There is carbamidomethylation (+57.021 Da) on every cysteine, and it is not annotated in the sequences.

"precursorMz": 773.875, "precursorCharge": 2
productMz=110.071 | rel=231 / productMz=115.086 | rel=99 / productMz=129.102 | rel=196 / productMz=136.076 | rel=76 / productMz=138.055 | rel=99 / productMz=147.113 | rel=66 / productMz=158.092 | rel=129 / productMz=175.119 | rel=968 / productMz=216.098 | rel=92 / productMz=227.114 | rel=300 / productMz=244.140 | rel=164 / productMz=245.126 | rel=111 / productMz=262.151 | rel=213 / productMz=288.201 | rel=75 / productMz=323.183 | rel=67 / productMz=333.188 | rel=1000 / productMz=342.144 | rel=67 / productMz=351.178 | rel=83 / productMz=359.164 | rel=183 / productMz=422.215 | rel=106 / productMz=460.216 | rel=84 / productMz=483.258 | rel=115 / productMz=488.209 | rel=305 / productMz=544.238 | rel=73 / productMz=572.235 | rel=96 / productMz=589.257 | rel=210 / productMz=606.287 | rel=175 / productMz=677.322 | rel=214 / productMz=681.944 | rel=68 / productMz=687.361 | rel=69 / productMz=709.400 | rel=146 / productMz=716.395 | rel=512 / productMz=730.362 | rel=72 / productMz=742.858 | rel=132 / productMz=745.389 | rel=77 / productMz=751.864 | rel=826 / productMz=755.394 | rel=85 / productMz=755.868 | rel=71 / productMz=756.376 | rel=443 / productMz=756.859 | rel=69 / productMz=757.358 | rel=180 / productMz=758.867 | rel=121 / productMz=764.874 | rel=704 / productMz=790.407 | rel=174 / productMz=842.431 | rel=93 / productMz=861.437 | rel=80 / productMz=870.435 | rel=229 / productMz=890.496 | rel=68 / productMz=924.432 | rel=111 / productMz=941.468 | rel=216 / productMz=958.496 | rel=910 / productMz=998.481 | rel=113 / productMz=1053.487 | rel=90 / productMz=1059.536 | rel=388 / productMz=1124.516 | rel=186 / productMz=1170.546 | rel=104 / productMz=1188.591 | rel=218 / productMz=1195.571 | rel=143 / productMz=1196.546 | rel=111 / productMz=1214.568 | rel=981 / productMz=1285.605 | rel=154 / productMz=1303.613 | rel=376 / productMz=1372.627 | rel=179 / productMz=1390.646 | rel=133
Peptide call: SRDETPALAGTDASR [high]
Modified residues: none; Molecular formula: C61H103N21O26; Calculated mass: 1545.7383 Da; Bonds covered: 13 of 14; Protein: Thrombospondin type-1 domain-containing protein 4 (THSD4, Q6ZMP0); Protein positions: 117-131; Precursor neutral mass: 1545.735 Da; Order not shown by the fragments: T11-D12
Explained peaks: 158.092 -> y1-NH3, 175.119 -> y1, 227.114 -> b2-NH3, 244.140 -> b2, 245.126 -> y2-NH3, 262.151 -> y2, 333.188 -> y3, 342.144 -> b3-NH3, 359.164 -> b3, 422.215 -> y9-H2O 2+, 460.216 -> a4, 488.209 -> b4, 572.235 -> b5-NH3, 589.257 -> b5, 606.287 -> y6, 677.322 -> y7, 730.362 -> y14 2+, 757.358 -> b7, 764.874 -> parent-H2O 2+, 790.407 -> y8, 842.431 -> a8, 861.437 -> y9, 870.435 -> b8, 924.432 -> b9-NH3, 941.468 -> b9, 958.496 -> y10, 998.481 -> b10, 1059.536 -> y11, 1188.591 -> y12, 1196.546 -> b12-H2O, 1214.568 -> b12, 1285.605 -> b13, 1303.613 -> y13, 1372.627 -> b14

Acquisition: Source species: Homo sapiens. The enzyme used for digestion was trypsin. Spectrometer: Q Exactive HF.